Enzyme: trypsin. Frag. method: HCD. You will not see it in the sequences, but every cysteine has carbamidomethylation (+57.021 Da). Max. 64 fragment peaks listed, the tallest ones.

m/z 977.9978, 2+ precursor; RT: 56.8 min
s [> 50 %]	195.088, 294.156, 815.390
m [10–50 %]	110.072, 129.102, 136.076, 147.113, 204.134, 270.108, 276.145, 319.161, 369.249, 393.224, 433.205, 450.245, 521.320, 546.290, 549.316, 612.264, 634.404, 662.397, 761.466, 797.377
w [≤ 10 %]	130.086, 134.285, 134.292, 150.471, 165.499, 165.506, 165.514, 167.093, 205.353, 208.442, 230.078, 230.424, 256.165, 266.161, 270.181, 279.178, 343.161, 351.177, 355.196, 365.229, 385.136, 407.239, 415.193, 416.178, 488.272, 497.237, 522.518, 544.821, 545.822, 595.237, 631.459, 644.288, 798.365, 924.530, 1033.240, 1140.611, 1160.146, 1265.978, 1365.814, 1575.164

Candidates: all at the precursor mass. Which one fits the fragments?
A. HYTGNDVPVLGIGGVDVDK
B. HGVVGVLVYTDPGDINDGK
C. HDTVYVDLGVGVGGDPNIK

B - HGVVGVLVYTDPGDINDGK. Tally of matched b and y ions: 1 for A, 15 for B and 1 for C.

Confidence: 99%
Assigned peaks:
y1 +K 147.113
y2 +G 204.134
y3 +D 319.161
y4 +N 433.205
y5 +I 546.290
y8 +PGD 815.390
b2 +HG 195.088
b3 +V 294.156
b4 +V 393.224
b5 +G 450.245
b6 +V 549.316
b7 +L 662.397
b8 +V 761.466
b9 +Y 924.530
b11 +TD 1140.611
y1-18 129.102
y1-17 130.086
y4-18 415.193
y4-17 416.178
y6-17 644.288
y8-18 797.377
y8-17 798.365
b3-18 276.145
a2 167.093
a3 266.161
a4 365.229
a6 521.320
a7 634.404
internal ND 230.078
internal GVV 256.165
internal DPG 270.108
internal GVL 270.181
internal DIN 343.161
internal VGVL 369.249
internal DPGD 385.136
internal PGDIN 497.237
internal PGDIND 612.264
imm H 110.072
imm Y 136.076